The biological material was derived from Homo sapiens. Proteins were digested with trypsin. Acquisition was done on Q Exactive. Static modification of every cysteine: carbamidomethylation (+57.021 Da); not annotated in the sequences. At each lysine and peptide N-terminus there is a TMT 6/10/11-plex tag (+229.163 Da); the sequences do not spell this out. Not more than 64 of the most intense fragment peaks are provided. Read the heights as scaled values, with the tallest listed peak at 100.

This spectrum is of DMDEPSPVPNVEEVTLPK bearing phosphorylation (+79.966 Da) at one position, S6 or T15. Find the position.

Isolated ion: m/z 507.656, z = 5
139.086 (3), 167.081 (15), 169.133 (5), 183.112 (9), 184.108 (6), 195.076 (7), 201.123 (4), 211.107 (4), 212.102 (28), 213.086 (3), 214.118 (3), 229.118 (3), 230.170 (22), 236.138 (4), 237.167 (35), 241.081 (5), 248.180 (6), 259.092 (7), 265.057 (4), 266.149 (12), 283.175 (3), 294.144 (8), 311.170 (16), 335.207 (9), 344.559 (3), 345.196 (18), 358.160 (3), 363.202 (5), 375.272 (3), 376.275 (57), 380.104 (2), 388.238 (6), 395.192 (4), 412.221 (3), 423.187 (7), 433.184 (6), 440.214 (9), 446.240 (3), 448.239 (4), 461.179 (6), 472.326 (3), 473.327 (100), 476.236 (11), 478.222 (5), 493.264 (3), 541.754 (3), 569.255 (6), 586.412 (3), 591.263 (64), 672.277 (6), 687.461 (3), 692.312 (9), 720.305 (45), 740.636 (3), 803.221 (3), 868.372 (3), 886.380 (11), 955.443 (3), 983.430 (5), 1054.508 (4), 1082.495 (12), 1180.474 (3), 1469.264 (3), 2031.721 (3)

S6 is the site: DMDEPS(+79.97)PVPNVEEVTLPK. The modification must be on S6, not on T15, to fit y4 at 687.461 and b8 at 1180.474.

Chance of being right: 99%
Ions assigned:
* 376.275 = y1
* 473.327 = y2
* 237.167 = y2^2
* 586.412 = y3
* 687.461 = y4
* 345.196 = b1
* 476.236 = b2
* 591.263 = b3
* 720.305 = b4
* 1180.474 = b8
* 886.380 = b6-H3PO4
* 983.430 = b7-H3PO4
* 1082.495 = b8-H3PO4
* 448.239 = a2
* 692.312 = a4
* 183.112 = int(VT-H2O)
* 184.108 = int(PN-CO)
* 201.123 = int(VT)
* 211.107 = int(VE-H2O)
* 212.102 = int(PN)
* 214.118 = int(NV)
* 229.118 = int(VE)
* 241.081 = int(EE-H2O)
* 259.092 = int(EE)
* 265.057 = int(PS(+79.97))
* 311.170 = int(VPN)
* 358.160 = int(VEE)
* 440.214 = int(PNVE)
* 461.179 = int(PS(+79.97)PV)
* 569.255 = int(PNVEE)
* 672.277 = int(PS(+79.97)PVPN)
* 230.170 = whole tag